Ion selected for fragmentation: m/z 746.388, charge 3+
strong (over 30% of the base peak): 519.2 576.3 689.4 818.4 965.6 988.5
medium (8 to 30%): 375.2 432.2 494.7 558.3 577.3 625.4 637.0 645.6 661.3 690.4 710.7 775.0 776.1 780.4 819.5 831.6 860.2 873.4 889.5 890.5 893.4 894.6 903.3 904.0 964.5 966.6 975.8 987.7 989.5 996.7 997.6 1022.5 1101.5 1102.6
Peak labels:
y3: 375.2
y4: 432.2
y5: 519.2
y6: 576.3
y7: 689.4
y8: 818.4
y9: 965.6
y10: 1022.5
y12²⁺: 625.4
b6: 661.3
b8: 889.5
b9: 988.5
b10: 1101.5
b12²⁺: 637.0
b13²⁺: 710.7
b14²⁺: 775.0
b15²⁺: 831.6
b16²⁺: 860.2
b19²⁺: 975.8
y6-H2O: 558.3
y6 M+1: 577.3
y7 M+1: 690.4
y8 M+1: 819.5
b8 M+1: 890.5
y9 M+1: 966.6
b9 M+1: 989.5
b10 M+1: 1102.6
Candidate sequences:
#1 VQAQAYDLVLNGFELGSGSIR | near certain
Formula: C99H157N27O32 | Calculated monoisotopic mass: 2236.1488 Da | Backbone bonds with an ion: 13 of 20 | From protein: Aspartate--tRNA ligase (aspS, Q601R4) | Residues: 451-471 | Species: Mesomycoplasma hyopneumoniae | Neutral mass: 2236.142 Da

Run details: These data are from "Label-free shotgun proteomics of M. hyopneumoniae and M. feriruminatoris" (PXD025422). Organisms in this study: Mesomycoplasma hyopneumoniae 232 and Mycoplasma feriruminatoris. Experimental condition: strain: 232; material: cells; medium: Hayflick medium without glucose with 0.5% sodium pyruvate; time: 48 h growth. Proteolysis was carried out with trypsin. Instrument: LTQ Orbitrap Velos; fragmentation: CID. Fragment masses are of low resolution, good to about 0.5 m/z.